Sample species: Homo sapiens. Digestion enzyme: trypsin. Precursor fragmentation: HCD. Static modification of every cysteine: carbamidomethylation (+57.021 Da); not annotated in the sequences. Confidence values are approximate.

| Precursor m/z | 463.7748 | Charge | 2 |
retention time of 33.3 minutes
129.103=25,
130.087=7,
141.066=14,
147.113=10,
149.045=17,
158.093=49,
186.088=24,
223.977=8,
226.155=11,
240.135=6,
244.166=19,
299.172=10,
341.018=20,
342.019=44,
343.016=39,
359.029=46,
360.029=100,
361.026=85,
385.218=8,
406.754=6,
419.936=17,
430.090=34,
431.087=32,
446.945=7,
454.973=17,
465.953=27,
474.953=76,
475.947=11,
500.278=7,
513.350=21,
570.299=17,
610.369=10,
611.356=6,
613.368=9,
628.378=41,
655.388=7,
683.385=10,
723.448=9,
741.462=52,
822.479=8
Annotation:
* 147.113 = y1
* 244.166 = y2
* 513.350 = y4
* 628.378 = y5
* 741.462 = y6
* 406.754 = y7++
* 186.088 = b2
* 299.172 = b3
* 570.299 = b5
* 683.385 = b6
* 129.103 = y1-H2O
* 130.087 = y1-NH3
* 226.155 = y2-H2O
* 610.369 = y5-H2O
* 611.356 = y5-NH3
* 723.448 = y6-H2O
* 158.093 = a2
* 655.388 = a6
* 385.218 = IDR internal
First choice: NAIDRLPK (confidence 0.99)
PTMs: none
Chemical formula: C40H71N13O12
Mass error: +0.6 ppm
Cleavages seen: 7 of 7
Organism: Homo sapiens